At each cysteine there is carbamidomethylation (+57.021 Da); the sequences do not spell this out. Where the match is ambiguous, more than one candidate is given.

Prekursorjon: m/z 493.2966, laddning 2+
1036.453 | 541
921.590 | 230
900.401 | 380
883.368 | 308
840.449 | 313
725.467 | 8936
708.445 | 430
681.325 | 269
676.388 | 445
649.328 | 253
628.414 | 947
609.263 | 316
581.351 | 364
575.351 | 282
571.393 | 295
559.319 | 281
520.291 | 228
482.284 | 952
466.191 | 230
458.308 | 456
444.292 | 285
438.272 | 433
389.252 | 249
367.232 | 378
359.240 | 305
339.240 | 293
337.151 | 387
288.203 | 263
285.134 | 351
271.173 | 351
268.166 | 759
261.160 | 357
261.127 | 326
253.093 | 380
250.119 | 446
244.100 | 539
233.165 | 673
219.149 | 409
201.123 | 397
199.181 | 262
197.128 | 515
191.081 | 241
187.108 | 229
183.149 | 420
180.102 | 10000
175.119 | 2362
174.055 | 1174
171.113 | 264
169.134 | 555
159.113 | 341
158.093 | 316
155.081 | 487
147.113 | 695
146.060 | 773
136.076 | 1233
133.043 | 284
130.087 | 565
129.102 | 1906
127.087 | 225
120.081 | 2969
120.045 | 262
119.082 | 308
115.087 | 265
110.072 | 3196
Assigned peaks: y1 +R = 175.119; y2 +L = 288.203; y3 +A = 359.240; y4 +V = 458.308; y5 +L = 571.393; y6 +G = 628.414; y7 +P = 725.467; b2 +LM[+15.9949] = 261.127; y1-NH3 = 158.093; y2-NH3 = 271.173; y7-NH3 = 708.445; b2-CH4SO = 197.128; int(PGL) = 268.166; int(PGLV) = 367.232; int(PGLVA) = 438.272
Sequence: LM[+15.9949]PGLVALR
Assignment confidence: 0.99
Could also be: -
Mods: oxidation on M2
Molecular formula: C44H80N12O11S
Cleavages seen: 7 of 8
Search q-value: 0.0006

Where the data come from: Organisms in this study: Spodoptera frugiperda and Trichoplusia ni. Conditions of this sample: strain: Sf21; material: cells; extract: tryptic peptides, high pH reversed-phase prefractionated; method: MaxQuant Andromeda peak list, HCD FTMS. The peptides come from proteins digested with trypsin. Fragment m/z values are singly charged equivalents where a charge could be assigned, and as recorded otherwise.